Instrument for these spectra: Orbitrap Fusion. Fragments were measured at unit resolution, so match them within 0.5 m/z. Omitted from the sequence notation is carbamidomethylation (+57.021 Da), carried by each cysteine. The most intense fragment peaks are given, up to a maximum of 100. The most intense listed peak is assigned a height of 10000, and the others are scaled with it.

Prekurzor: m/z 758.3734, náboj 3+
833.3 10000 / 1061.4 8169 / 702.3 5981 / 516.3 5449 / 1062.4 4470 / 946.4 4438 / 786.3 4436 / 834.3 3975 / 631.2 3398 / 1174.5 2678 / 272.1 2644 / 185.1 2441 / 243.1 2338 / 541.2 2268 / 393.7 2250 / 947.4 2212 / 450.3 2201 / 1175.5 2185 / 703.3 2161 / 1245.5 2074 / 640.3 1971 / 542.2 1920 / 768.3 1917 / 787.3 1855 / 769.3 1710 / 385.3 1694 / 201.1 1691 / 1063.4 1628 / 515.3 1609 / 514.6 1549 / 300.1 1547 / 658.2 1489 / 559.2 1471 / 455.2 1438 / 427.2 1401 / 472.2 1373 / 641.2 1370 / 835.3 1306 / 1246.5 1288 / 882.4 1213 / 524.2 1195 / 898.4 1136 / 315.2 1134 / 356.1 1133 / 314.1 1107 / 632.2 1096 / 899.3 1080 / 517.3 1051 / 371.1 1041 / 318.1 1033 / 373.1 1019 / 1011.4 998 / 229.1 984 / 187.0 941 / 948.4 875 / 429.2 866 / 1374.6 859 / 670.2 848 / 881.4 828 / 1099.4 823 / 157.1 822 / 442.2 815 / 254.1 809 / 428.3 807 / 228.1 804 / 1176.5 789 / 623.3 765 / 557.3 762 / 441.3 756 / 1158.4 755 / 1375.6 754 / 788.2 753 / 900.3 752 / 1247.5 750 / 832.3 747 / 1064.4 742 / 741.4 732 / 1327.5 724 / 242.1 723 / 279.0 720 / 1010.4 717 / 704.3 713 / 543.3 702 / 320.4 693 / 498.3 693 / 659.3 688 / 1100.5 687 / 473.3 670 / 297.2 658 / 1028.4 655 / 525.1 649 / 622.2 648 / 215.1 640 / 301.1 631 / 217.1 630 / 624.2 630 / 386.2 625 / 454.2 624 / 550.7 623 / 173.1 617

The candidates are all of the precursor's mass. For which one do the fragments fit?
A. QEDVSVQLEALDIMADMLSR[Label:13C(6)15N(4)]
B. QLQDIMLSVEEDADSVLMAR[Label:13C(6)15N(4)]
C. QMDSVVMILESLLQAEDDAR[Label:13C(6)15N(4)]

Answer: A, QEDVSVQLEALDIMADMLSR[Label:13C(6)15N(4)]. The matched b and y ions number 23 for A, 7 for B and 3 for C.

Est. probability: 99%
Peak identities:
185.1	y1
254.1	y2-H2O
272.1	y2
356.1	b3-NH3
373.1	b3
385.3	y3
386.2	y3 M+1
454.2	b4-H2O
472.2	b4
498.3	y4-H2O
516.3	y4
517.3	y4 M+1
541.2	b5-H2O or b10-H2O²⁺
559.2	b5
623.3	y11²⁺
631.2	y5
632.2	y5 M+1
640.3	b6-H2O
658.2	b6
659.3	b6 M+1
702.3	y6
703.3	y6 M+1
768.3	b7-H2O
786.3	b7 or b14²⁺
833.3	y7
834.3	y7 M+1
881.4	b8-H2O
882.4	b8-NH3
946.4	y8
947.4	y8 M+1
1010.4	b9-H2O
1011.4	b9-NH3
1028.4	b9
1061.4	y9
1062.4	y9 M+1
1099.4	b10
1100.5	b10 M+1
1174.5	y10
1175.5	y10 M+1
1245.5	y11
1246.5	y11 M+1
1327.5	b12
1374.6	y12
1375.6	y12 M+1